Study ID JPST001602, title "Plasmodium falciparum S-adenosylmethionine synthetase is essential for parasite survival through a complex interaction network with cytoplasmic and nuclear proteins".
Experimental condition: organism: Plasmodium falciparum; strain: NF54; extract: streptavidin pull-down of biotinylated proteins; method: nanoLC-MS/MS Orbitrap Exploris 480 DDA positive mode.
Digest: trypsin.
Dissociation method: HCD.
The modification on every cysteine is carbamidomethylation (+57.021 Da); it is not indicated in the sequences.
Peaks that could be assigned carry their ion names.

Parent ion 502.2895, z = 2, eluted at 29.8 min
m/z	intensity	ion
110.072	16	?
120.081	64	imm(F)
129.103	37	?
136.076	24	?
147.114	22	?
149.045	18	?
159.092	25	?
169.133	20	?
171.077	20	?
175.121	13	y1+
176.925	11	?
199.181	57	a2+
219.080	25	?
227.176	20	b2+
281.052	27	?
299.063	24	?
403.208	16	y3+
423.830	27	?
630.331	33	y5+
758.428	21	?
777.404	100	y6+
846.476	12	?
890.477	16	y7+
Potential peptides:
#1 ILFNLNNR	secure, 98%
PTMs: none; Molecular formula: C45H74N14O12; Mass error: +3.4 ppm; Cleavages seen: 5 of 7; Neutral mass: 1002.564 Da; Order taken from the database: N4-L5